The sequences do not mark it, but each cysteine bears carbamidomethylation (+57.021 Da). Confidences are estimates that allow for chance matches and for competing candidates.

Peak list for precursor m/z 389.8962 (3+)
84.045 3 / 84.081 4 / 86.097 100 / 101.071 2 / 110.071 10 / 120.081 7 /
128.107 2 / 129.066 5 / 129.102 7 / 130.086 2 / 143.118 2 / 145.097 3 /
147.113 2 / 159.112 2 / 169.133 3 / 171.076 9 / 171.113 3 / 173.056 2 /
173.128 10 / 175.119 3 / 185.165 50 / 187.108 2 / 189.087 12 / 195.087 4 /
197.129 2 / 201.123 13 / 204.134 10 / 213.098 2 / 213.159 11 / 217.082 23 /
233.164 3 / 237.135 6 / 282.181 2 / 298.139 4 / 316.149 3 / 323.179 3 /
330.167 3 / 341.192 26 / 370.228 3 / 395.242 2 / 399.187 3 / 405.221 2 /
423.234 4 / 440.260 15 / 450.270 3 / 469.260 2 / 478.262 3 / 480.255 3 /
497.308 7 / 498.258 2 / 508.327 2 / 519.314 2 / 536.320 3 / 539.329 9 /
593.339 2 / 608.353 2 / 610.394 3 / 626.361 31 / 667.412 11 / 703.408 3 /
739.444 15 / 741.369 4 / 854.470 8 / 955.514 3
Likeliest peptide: LVTDLSVVHGK
Certainty: very high, 99%
Mods: none; Monoisotopic mass: 1166.6659 Da; Precursor error: +0.7 ppm; Backbone bonds with an ion: 9 of 10; Source protein: Orotate phosphoribosyltransferase (pyrE, A0A9R0UG48); Observed mass: 1166.667 Da
Peak labels: 84.081 imm. K-NH3 | 86.097 imm. L/I | 110.071 imm. H | 129.102 y1-H2O | 130.086 y1-NH3 | 147.113 y1 | 173.128 VT-CO internal | 185.165 a2 | 187.108 y2-NH3 | 189.087 TD-CO internal | 195.087 HG internal | 201.123 VT internal | 204.134 y2 | 213.159 b2 | 217.082 TD internal | 237.135 VH internal | 298.139 VTD-H2O internal | 316.149 VTD internal | 323.179 y3-H2O | 330.167 TDL internal | 341.192 y3 | 370.228 y7²⁺ | 423.234 y4-NH3 | 440.260 y4 | 469.260 y9-H2O²⁺ | 478.262 y9²⁺ | 539.329 y5 | 608.353 y6-H2O | 626.361 y6 | 739.444 y7 | 854.470 y8 | 955.514 y9

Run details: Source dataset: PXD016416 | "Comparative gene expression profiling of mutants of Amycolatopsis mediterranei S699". Sample organism: Amycolatopsis mediterranei S699. Recorded for this sample: material: cells. Protease: trypsin. The instrument was Q Exactive.